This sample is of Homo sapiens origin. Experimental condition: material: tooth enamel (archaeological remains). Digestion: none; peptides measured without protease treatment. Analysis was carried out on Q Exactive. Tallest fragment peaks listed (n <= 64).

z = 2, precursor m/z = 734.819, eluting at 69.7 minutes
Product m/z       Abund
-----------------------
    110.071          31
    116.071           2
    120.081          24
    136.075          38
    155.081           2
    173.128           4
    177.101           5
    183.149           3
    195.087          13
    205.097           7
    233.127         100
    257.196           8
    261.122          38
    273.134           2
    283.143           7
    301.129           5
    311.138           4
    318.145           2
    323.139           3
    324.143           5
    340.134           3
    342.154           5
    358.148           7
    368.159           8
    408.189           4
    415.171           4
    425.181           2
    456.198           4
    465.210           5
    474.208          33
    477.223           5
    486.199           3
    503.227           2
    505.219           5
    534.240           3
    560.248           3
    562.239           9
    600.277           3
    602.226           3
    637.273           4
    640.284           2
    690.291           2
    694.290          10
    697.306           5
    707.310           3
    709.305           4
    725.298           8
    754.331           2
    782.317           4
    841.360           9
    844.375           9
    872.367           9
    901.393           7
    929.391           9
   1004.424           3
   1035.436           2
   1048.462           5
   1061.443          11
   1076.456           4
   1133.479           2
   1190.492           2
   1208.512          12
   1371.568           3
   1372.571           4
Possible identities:
#1 PYFGYFGYHGFGG, confident
Modifications: none
Share of listed intensity explained: 74%
Bond coverage: 9 of 12
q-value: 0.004
Source protein: Enamelin (ENAM, Q9NRM1)
Residues: 198-210
Measured neutral mass: 1467.623 Da
Annotation: 110.071 = Imm-H, 120.081 = Imm-F, 136.075 = Imm-Y, 177.101 = int FG-CO, 195.087 = int HG, 205.097 = int FG, 233.127 = a2, 261.122 = b2, 273.134 = int YH-CO, 283.143 = int YF-CO, 301.129 = int YH, 311.138 = int YF, 342.154 = int HGF, 358.148 = int GYH, 368.159 = int YFG, 408.189 = b3, 415.171 = int GYHG, 425.181 = int GYFG, 465.210 = b4, 474.208 = y5, 505.219 = int FGYH, 637.273 = y6, 694.290 = y7, 697.306 = b12++, 841.360 = y8, 1004.424 = y9, 1061.443 = y10, 1208.512 = y11, 1371.568 = y12, 1372.571 = y12 M+1